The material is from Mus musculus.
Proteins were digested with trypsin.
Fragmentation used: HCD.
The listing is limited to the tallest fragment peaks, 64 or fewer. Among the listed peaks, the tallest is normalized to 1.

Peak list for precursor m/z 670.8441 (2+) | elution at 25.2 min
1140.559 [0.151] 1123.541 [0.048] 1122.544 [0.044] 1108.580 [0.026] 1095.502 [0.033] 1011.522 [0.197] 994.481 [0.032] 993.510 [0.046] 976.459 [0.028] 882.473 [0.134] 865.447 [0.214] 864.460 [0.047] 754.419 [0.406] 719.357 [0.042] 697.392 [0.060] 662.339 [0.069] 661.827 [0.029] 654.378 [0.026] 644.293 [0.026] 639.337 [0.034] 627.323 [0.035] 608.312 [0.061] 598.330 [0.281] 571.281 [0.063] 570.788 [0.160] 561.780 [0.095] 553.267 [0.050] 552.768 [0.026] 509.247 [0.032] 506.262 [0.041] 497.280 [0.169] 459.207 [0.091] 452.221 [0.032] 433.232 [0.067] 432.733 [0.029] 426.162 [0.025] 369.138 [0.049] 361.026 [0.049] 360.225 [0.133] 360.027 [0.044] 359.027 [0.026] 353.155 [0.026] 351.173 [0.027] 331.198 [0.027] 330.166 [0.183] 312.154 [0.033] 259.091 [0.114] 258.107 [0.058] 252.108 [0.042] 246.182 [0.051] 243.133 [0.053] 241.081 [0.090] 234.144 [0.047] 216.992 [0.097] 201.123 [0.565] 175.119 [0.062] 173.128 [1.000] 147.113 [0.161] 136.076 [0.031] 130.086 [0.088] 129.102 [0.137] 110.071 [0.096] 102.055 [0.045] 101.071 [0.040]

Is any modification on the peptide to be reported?
None.

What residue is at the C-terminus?
K, that is, lysine.

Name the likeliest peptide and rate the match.
1) SLEEQGVTHNVK, 0.99

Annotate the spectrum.
y1 147.113 | y2 246.182 | y3 360.225 | y4 497.280 | y5 598.330 | y6 697.392 | y7 754.419 | y8 882.473 | y9 1011.522 | y9++ 506.262 | y10 1140.559 | y10++ 570.788 | y11++ 627.323 | b2 201.123 | b3 330.166 | b4 459.207 | b6 644.293 | b10 1095.502 | y1-H2O 129.102 | y1-NH3 130.086 | y8-H2O 864.460 | y8-NH3 865.447 | y8-H2O++ 432.733 | y8-NH3++ 433.232 | y9-H2O 993.510 | y9-NH3 994.481 | y10-H2O 1122.544 | y10-NH3 1123.541 | y10-H2O++ 561.780 | b3-H2O 312.154 | a2 173.128 | parent-H2O++ 661.827 | parent-NH3++ 662.339 | internal EE-H2O 241.081 | internal LE 243.133 | internal HN 252.108 | internal EQ 258.107 | internal EE 259.091 | internal THN 353.155 | internal VTHN 452.221 | imm Q 101.071 | imm E 102.055 | imm H 110.071

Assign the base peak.
The m/z 173.128 peak is a2, meaning the first 2 residues (SL), charge 1+, minus CO.

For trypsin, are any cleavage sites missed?
It has none.